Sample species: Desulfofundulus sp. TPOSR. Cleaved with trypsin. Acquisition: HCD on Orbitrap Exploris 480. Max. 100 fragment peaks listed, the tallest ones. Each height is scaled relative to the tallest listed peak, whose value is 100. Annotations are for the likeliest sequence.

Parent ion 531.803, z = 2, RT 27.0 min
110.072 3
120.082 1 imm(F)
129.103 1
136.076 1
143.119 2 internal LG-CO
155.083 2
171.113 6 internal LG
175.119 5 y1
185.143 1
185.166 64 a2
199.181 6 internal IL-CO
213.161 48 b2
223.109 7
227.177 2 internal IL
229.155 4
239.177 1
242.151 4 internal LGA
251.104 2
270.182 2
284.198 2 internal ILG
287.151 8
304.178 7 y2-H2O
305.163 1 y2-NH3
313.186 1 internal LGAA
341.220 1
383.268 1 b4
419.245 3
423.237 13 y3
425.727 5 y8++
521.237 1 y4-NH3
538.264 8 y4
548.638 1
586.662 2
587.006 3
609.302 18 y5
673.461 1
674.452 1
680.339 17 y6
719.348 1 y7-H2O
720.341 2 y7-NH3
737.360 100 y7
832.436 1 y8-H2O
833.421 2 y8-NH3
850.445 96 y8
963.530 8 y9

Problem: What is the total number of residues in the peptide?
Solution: Residue count: 10.

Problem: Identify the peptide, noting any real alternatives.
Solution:
#1 VILGAADTFR [near certain]

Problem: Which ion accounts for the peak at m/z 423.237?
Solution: The peak at m/z 423.237 is assigned to y3, which represents the last 3 residues (TFR), charge 1+.

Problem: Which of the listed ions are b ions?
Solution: b2 and b4.

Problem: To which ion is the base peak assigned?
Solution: The peak at m/z 737.360 is assigned to y7, which represents the last 7 residues (GAADTFR), charge 1+.

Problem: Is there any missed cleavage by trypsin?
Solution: It has none.